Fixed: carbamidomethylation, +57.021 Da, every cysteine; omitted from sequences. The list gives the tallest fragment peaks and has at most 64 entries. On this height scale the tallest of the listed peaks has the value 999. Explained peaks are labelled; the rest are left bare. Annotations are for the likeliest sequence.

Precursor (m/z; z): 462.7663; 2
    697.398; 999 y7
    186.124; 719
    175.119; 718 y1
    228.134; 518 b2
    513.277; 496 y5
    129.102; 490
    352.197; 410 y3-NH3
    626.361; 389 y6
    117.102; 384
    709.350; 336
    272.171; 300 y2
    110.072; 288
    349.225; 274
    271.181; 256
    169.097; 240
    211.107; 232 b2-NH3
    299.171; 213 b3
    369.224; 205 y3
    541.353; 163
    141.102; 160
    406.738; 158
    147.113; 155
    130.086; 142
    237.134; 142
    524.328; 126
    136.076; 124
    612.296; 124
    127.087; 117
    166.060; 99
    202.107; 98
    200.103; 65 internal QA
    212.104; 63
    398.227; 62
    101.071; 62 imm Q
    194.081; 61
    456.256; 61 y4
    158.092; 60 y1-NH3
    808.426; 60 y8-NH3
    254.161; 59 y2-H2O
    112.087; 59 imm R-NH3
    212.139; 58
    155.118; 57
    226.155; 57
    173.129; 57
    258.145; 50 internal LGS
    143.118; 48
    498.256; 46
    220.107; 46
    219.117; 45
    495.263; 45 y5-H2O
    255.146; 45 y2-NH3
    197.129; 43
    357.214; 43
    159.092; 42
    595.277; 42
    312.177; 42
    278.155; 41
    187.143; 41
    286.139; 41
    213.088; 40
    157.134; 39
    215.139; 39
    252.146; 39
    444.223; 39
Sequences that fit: {"VQALGSPPR": "very high, 99%"}
PTMs: none | Elemental formula: C40H69N13O12 | Error: -0.9 ppm | Matched intensity: 47% | Cleavages seen: 7 of 8 | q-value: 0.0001 | Species: Neurospora crassa

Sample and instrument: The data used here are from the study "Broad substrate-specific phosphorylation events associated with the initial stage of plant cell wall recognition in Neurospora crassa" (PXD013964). The sample was obtained from Neurospora crassa. Sample details: strain: FGSC 2489; genotype: wild type; medium: Vogel's salts, pre-grown on 2% sucrose; treatment: glucomannodextrins; dose: 2 mM; time: 2 minute. Protease: trypsin. Data were collected on Q Exactive.